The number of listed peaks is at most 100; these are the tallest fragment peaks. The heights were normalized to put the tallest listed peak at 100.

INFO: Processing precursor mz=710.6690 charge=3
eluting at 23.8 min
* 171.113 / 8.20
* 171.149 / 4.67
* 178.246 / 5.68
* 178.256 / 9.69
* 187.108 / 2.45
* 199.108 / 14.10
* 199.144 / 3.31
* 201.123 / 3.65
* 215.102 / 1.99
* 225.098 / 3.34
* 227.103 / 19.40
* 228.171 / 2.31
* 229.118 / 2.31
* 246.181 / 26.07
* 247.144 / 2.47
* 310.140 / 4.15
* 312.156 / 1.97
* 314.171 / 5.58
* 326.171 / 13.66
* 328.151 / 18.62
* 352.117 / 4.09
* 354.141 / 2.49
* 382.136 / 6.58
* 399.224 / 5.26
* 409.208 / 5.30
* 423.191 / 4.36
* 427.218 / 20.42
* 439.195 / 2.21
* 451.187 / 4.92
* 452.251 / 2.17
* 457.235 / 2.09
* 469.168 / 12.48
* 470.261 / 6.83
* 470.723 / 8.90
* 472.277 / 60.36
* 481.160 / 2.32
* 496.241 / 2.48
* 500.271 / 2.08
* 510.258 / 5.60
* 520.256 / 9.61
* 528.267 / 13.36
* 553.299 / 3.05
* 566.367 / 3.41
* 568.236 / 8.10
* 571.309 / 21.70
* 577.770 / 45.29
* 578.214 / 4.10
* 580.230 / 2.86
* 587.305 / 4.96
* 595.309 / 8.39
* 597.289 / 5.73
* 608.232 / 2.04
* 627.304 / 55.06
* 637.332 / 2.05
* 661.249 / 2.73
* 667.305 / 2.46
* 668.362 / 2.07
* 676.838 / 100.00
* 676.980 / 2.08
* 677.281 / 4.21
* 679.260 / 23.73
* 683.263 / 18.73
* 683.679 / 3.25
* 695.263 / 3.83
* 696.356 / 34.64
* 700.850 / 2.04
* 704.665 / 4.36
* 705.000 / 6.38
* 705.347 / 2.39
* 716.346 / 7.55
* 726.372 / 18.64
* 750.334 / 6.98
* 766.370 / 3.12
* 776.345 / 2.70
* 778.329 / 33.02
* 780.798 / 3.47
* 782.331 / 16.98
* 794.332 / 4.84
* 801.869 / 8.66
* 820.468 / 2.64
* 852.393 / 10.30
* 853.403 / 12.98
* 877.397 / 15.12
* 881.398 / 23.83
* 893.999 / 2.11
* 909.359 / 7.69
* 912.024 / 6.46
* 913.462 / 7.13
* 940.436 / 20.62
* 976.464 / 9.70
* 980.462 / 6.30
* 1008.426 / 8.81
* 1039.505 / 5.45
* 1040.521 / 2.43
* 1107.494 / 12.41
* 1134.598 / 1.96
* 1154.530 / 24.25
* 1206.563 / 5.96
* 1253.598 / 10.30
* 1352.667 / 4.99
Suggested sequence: TPEVTC(+47.98)VVVDVSHEDPEVK - high, 90%
PTMs: trioxidation on C6
Mass error: +0.8 ppm
Explained intensity: 72%
Backbone bonds with an ion: 15 of 18
Neutral mass: 2128.985 Da
Order not shown by the fragments: T1-P2, P16-E17, V18-K19
Peak identities: 246.181 = y2, 472.277 = y4, 587.305 = y5, 716.346 = y6, 853.403 = y7, 940.436 = y8, 470.723 = y8(2+), 1039.505 = y9, 520.256 = y9(2+), 1154.530 = y10, 577.770 = y10(2+), 1253.598 = y11, 627.304 = y11(2+), 1352.667 = y12, 676.838 = y12(2+), 726.372 = y13(2+), 801.869 = y14(2+), 852.393 = y15(2+), 199.108 = b2, 328.151 = b3, 427.218 = b4, 528.267 = b5, 679.260 = b6, 778.329 = b7, 877.397 = b8, 976.464 = b9, 228.171 = y2-H2O, 310.140 = b3-H2O, 409.208 = b4-H2O, 510.258 = b5-H2O, 661.249 = b6-H2O, 171.113 = a2, 399.224 = a4, 500.271 = a5, 750.334 = a7, 704.665 = p-H2O(3+), 705.000 = p-NH3(3+), 171.149 = internal VV-CO, 187.108 = internal VS, 199.144 = internal VV, 201.123 = internal VT, 215.102 = internal VD, 225.098 = internal SH, 227.103 = internal PE, 229.118 = internal EV, 314.171 = internal VVD, 326.171 = internal PEV, 352.117 = internal VTC(+47.98), 354.141 = internal SHE, 382.136 = internal HED, 439.195 = internal DVSH, 451.187 = internal VTC(+47.98)V, 469.168 = internal SHED, 481.160 = internal EVTC(+47.98), 578.214 = internal PEVTC(+47.98), 677.281 = internal PEVTC(+47.98)V

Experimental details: Organism of origin: Homo sapiens. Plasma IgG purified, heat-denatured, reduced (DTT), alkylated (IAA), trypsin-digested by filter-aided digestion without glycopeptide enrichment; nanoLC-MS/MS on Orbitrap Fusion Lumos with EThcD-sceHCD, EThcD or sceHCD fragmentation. The protease here was trypsin. Instrument and fragmentation method: Orbitrap Fusion Lumos, HCD.